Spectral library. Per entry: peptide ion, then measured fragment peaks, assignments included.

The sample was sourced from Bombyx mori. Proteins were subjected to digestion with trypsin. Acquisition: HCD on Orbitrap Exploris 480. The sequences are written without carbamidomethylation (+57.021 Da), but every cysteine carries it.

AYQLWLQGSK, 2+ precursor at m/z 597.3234
129.067 10
129.103 14 y1-H2O
130.067 4
130.087 7 y1-NH3
136.077 100 Y immonium
147.114 15 y1
159.093 24 W immonium
175.088 6
181.098 7
187.089 4
197.130 7
207.114 98 a2
214.157 10 internal-QL-CO
234.146 7 y2
235.109 25 b2
240.099 4
242.151 13 internal-QL
252.136 6
272.178 7 internal-LW-CO
291.168 30 y3
292.132 13 internal-YQ
300.173 14 internal-LW
345.214 9
363.169 26 b3
383.208 5
401.216 11 y4-H2O
402.202 23 y4-NH3
411.205 11
419.228 29 y4
428.234 9 internal-QLW
468.219 6
471.266 8 y8-H2O 2+
476.253 5 b4
496.218 4
532.314 39 y5
580.281 9
718.394 53 y6
831.478 45 y7
942.510 21 y8-NH3
959.537 18 y8
Conf.: almost certain

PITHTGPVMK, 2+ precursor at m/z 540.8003
120.082 26
129.103 56 y1-H2O
130.067 20
130.087 41 y1-NH3
136.077 17
143.119 55
147.114 62 y1
169.135 12
175.121 9
183.151 100 a2
185.167 14
211.120 7
211.146 28 b2
239.116 21
256.204 19
278.155 30 y2
312.194 9 b3
385.710 8
388.731 15
427.229 9
436.233 12
531.300 14 y5
532.301 25
607.327 7 b6
608.329 10
632.350 19 y6
633.352 28
734.388 13
769.411 10 y7
770.411 21
776.456 10
786.437 9
798.386 8
803.449 9 b8
804.450 22
853.452 8
869.452 7
870.455 15 y8
871.459 49
984.544 9
Conf.: almost certain

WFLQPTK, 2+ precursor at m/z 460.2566
101.072 16 Q immonium
110.072 12
120.082 27 F immonium
128.108 4
129.103 28 y1-H2O
130.066 19
130.087 17 y1-NH3
132.082 29
136.077 10
147.114 34 y1
159.093 94 W immonium
170.061 93
171.114 8 internal-PT-CO
175.120 7
198.129 5
199.109 10 internal-PT
219.114 4
230.152 4 y2-H2O
233.166 10
234.128 16
242.152 7 internal-LQ
244.116 4
248.162 14 y2
261.139 7
261.164 5
289.135 32
306.162 24 a2
315.168 4
317.131 13
327.208 10 y3-H2O
334.156 9 b2
345.216 100 y3
389.223 5 internal-FLQ
402.220 5
455.265 11 y4-H2O
456.249 22 y4-NH3
473.278 4 y4
558.277 6 b4-NH3
586.360 16 y5
733.429 29 y6
Conf.: almost certain